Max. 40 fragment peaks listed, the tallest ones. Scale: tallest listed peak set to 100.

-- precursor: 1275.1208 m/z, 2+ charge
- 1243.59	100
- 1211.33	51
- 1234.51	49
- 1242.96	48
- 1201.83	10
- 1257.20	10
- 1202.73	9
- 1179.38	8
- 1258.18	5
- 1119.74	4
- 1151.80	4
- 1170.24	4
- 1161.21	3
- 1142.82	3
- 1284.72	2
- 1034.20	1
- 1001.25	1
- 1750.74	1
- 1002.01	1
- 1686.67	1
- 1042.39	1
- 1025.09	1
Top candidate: no reliable match
Precursor neutral mass: 2548.227 Da

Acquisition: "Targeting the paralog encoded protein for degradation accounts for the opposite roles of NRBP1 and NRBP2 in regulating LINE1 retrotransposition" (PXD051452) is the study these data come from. In terms of species, the sample is from Homo sapiens. Sample details: strain: MCF-7; material: cells; extract: immunoprecipitate, in-gel trypsin digest. Proteolysis was carried out with trypsin. Expect fragment mass errors of up to 0.5 m/z.